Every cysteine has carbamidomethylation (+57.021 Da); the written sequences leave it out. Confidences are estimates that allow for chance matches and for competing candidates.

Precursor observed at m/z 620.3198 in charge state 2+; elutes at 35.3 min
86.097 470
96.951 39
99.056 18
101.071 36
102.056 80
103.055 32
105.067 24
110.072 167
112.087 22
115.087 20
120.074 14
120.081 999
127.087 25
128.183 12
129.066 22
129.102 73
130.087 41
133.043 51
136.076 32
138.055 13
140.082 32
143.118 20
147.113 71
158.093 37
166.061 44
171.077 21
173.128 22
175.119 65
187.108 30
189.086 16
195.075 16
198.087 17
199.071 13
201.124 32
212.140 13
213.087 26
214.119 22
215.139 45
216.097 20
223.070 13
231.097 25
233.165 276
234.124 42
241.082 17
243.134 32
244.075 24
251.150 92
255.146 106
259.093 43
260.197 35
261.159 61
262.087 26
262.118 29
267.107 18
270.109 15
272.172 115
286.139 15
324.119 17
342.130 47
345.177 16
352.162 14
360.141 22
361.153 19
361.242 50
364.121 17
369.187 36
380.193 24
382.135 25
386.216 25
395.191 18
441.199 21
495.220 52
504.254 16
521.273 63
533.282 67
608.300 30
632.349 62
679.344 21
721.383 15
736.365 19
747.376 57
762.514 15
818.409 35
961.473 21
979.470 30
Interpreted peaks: 86.097: imm L/I, 102.056: imm E, 120.081: imm F, 129.102: y1-H2O, 130.087: y1-NH3, 133.043: imm C(cam), 147.113: y1, 173.128: int TV-CO, 201.124: int TV, 213.087: int ET-H2O, 215.139: int TL, 231.097: int ET, 233.165: a2, 241.082: int EE-H2O, 243.134: int LE, 244.075: int CT-H2O, 259.093: int EE, 260.197: y2, 261.159: b2, 262.087: int CT, 342.130: int EET-H2O, 360.141: int EET, 361.153: int TVC, 361.242: y3, 504.254: y4-NH3, 521.273: y4, 721.383: y6, 961.473: y8-H2O, 979.470: y8
First choice: FLEETVCTLK (0.98)
Modifications: only the fixed ones
Chemical formula: C55H90N12O18S
Mass error: +2.7 ppm
Cleavages seen: 6 of 9
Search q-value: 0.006
Precursor neutral mass: 1238.625 Da
Likely also present: LHEDLAGSSQADVFNPR [z=3] - 175.119: y1, 251.150: b2, 272.172: y2, 380.193: b3, 386.216: y3, 495.220: b4, 533.282: y4, 608.300: b5, 632.349: y5, 747.376: y6, 818.409: y7

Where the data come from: The protease here was trypsin. MS/MS fragmentation: HCD.